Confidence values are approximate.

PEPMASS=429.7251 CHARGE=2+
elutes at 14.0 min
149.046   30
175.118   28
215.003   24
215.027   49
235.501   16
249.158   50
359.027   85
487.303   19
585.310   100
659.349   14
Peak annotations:
175.118 → y1 +R
487.303 → y5
659.349 → y7 +GD
585.310 → y6-NH3
What it could be:
* GAAGDAAIGR: 90%
Mods: none | Monoisotopic mass: 857.4355 Da | Error: +0.1 ppm | Intensity explained: 39% | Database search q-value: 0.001 | Source protein: Bifunctional protein PyrR (pyrR, P9WHK3) | Residues: 2-11 | Species: Mycobacterium tuberculosis | Precursor neutral mass: 857.436 Da | Order not fixed by the main ion series: G1-A3, G4-D5, A6-G9

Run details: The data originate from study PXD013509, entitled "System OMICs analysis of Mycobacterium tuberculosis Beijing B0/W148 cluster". Sample from Mycobacterium tuberculosis. Recorded for this sample: material: cells; medium: Middlebrook 7H9 with OADC; extract: whole-cell lysate, in-gel trypsin digest. Enzymatic digestion was performed using trypsin. Acquisition instrument: Q Exactive.